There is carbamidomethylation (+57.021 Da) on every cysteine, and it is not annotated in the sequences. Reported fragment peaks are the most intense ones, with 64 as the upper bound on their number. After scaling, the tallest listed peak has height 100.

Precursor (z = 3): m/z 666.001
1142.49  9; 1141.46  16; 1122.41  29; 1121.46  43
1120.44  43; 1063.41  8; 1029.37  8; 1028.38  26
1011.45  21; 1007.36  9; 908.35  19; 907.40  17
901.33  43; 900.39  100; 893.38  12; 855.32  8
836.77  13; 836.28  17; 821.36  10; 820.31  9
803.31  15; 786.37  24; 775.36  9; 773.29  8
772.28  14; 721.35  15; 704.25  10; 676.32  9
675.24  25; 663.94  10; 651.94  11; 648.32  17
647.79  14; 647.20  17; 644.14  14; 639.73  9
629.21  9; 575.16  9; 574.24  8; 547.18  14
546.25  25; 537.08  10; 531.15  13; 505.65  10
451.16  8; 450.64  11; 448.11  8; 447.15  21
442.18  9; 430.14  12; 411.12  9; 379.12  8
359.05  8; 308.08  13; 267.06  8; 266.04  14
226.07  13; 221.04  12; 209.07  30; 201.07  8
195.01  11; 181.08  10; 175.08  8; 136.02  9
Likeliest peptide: NPLTYEHIQPQEVGNTR (prob. 99%)
Modified residues: none; Elemental formula: C86H134N26O29; Calculated monoisotopic mass: 1994.9810 Da; Backbone bonds with an ion: 12 of 16; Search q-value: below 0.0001; Protein match: Citramalate synthase (Tery_0286, Q119Q8); Organism: Trichodesmium erythraeum; Measured neutral mass: 1994.981 Da; Order not shown by the fragments: N1-P2, T4-Y5, G14-T16
Fragment ions: Y immonium 136.02 | y1 175.08 | b2-NH3 195.01 | b3-NH3 308.08 | y4-NH3 430.14 | y4 447.15 | y4 13C 448.11 | y8^2 450.64 | y5 546.25 | y11^2 639.73 | y6 675.24 | y6 13C 676.32 | y12^2 704.25 | b13^2 775.36 | y13^2 or y7-NH3 786.37 | y7 803.31 | y14^2 836.28 | b7 855.32 | y15^2 893.38 | y8 900.39 | y8 13C 901.33 | y9-NH3 1011.45 | y9 1028.38 | y9 13C 1029.37 | y10 1141.46 | y10 13C 1142.49

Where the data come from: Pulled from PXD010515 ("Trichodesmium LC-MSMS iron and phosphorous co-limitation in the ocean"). The origin of the sample is Trichodesmium erythraeum IMS101. Experimental condition: strain: IMS101. The peptides come from proteins digested with trypsin. Acquired on Orbitrap Fusion. MS2 resolution: low (0.5 m/z tolerance).